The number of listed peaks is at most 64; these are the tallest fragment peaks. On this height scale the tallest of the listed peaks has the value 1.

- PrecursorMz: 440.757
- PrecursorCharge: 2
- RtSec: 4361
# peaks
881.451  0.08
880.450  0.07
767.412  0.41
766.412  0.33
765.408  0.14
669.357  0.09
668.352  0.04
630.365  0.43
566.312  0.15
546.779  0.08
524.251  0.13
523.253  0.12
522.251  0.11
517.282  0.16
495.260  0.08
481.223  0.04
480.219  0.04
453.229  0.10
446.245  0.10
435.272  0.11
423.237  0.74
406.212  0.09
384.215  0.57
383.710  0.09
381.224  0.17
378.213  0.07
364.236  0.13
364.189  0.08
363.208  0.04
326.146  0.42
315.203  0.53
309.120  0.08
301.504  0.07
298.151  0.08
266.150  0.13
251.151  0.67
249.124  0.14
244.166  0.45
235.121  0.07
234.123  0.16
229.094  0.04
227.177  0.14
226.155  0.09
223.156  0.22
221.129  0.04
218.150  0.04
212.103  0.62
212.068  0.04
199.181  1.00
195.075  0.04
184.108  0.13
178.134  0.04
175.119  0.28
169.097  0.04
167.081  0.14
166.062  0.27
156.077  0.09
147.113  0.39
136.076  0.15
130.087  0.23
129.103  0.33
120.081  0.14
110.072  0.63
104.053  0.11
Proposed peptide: LHLAMPAK (near certain, 99%)
Modified residues: none
Cleavages seen: 7 of 7
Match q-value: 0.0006
Interpreted peaks:
104.05,imm M
110.07,imm H
129.10,y1-H2O
130.09,y1-NH3
147.11,y1
218.15,y2
223.16,a2
251.15,b2
315.20,y3
364.24,b3
384.22,y7 2+
435.27,b4
446.25,y4
453.23,internal-HLAM
517.28,y5
566.31,b5
630.37,y6

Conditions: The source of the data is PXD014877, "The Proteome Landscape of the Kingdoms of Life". Sample conditions: organism: Gallus gallus; fraction: high-pH fraction 7. Digestion was done with trypsin. MS instrument: Q Exactive | fragmentation: HCD.